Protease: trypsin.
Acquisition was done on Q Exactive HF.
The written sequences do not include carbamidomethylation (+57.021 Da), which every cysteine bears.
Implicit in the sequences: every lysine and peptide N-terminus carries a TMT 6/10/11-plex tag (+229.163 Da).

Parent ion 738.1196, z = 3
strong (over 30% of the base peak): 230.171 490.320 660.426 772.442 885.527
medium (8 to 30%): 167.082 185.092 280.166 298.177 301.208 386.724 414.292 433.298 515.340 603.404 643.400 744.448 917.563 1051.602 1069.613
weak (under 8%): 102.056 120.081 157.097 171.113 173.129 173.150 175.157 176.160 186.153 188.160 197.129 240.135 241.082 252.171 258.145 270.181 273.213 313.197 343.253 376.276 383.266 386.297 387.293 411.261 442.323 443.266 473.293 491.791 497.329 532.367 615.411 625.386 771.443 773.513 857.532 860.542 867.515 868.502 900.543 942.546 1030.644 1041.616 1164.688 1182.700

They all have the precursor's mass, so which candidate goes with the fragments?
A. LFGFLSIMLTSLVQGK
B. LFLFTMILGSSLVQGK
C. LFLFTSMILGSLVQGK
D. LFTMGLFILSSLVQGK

The peptide is LFLFTSMILGSLVQGK (C).

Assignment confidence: strong
Close rivals: LFLFTSMILGSLQVGK [very weak]
Marked peaks for the leading candidate: y1 376.276 | y2 433.298 | y4 660.426 | y5 773.513 | y6 860.542 | y7 917.563 | y8 1030.644 | b1 343.253 | b2 490.320 | b3 603.404 | b7 1069.613 | b8 1182.700 | y4-NH3 643.400 | y7-NH3 900.543 | b7-H2O 1051.602 | b8-H2O 1164.688 | internal LGS-H2O 240.135 | internal LGS 258.145 | immonium F 120.081 | intact tag 230.171